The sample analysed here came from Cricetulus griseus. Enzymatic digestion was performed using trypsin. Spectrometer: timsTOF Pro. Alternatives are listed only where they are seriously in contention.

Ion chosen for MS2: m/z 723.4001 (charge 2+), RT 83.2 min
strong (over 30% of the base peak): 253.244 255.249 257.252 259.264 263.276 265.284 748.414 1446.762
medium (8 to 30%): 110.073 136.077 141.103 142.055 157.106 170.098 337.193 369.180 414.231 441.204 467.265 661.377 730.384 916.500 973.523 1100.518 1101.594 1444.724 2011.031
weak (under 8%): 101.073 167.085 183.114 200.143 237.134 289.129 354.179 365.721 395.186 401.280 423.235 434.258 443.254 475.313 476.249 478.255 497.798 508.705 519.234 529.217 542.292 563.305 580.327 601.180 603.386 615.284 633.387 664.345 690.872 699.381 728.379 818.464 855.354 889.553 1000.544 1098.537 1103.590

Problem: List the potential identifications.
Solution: (tmtpro)-EQVSPAGQIVN - 0.99

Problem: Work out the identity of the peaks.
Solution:
434.258,b(1)
661.377,b(3)
748.414,b(4)
916.500,b(6)
973.523,b(7)
1101.594,b(8)
633.387,a(3)

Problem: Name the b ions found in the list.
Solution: b1, b3, b4, b6, b7 and b8.

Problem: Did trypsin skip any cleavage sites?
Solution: No missed cleavages.